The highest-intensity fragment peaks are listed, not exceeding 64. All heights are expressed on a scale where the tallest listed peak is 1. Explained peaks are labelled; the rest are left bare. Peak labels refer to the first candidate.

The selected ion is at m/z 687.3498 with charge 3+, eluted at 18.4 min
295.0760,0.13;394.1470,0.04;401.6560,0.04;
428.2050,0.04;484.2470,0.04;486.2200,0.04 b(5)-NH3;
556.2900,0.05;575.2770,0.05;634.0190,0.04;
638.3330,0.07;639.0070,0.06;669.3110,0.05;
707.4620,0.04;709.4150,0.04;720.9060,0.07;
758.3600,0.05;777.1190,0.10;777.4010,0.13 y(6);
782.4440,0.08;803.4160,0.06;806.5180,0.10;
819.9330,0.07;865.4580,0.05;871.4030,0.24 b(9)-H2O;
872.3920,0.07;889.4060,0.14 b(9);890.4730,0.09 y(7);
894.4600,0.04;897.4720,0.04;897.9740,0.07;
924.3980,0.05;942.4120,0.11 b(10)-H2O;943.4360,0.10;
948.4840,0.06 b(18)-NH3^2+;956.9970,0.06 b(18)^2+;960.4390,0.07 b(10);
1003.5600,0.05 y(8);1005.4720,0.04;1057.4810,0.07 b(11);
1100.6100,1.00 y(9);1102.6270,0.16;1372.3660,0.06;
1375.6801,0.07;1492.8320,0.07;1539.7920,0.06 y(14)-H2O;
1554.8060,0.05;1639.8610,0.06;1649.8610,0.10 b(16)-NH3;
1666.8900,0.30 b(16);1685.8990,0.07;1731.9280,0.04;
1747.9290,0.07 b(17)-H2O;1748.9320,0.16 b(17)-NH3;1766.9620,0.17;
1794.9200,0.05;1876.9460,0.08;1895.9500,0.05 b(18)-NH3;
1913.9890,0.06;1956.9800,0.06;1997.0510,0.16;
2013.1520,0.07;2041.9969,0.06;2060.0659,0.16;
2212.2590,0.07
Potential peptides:
1) TTATQNANSAPLLRNLVM[Oxidation]E [90%]
Mods: oxidation on M18; Elemental formula: C85H146N26O31S; Monoisotopic mass: 2059.0368 Da; Error: -4.5 ppm; Explained intensity: 47%; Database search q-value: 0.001; Source protein: HMG box domain-containing protein (swsn-3, Q9BL39); Protein's organism: Caenorhabditis elegans; Residues the ladder does not order: T1-S9, R14-L16, V17-M18

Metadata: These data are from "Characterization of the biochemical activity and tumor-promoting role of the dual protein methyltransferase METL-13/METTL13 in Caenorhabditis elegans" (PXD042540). Biological source: Caenorhabditis elegans. Enzymatic digestion was performed using Glu-C.